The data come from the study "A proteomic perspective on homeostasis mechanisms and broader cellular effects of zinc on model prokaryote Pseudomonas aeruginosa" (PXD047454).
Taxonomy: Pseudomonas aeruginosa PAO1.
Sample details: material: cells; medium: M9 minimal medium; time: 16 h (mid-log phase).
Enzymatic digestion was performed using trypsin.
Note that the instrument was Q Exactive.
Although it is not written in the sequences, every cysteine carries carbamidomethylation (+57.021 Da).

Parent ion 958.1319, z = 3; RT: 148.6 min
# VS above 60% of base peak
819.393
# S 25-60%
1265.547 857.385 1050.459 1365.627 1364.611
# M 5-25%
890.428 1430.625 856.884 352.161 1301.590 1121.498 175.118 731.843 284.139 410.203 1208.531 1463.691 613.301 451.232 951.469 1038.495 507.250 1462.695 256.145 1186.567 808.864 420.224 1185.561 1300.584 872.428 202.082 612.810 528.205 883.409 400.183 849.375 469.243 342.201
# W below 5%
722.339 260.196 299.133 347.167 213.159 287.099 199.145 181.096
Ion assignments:
* 175.118 = y(1)+ +R
* 420.224 = y(4)+ +TGS
* 507.250 = y(5)+ +S
* 722.339 = y(8)+ +SGA
* 819.393 = y(9)+ +P
* 410.203 = y(9)++
* 890.428 = y(10)+ +A
* 1050.459 = y(11)+ +C
* 1121.498 = y(12)+ +A
* 1208.531 = y(13)+ +S
* 1265.547 = y(14)+ +G
* 1364.611 = y(15)+ +V
* 469.243 = b(5)+
* 883.409 = b(9)+
* 872.428 = y(10)-H2O+
* 352.161 = b(4)-H2O+
* 451.232 = b(5)-H2O+
* 213.159 = internal VI
* 287.099 = internal DNG
* 342.201 = internal ILD
* 400.183 = internal LDNG
Likeliest peptide: GNPTVEADVILDNGIVGSACAPSGASTGSR (prob. 0.90)
Chemical formula: C117H194N36O46S; Intensity explained: 59%; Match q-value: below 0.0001; Protein: Enolase (eno, Q9HXZ5); Neutral mass: 2871.374 Da; Stretches of unproven order: G1-V5, E6-V9, I10-I15, S23-A25, T27-S29
Further peaks fit a co-eluting peptide: SNPWEDFSSQFNKGDR, charge 2, m/z 957.42; its peaks: b(2)+ 202.082, b(3)+ 299.133, y(3)+ 347.167, y(9)+ 1038.495, y(10)+ 1185.561, y(11)+ 1300.584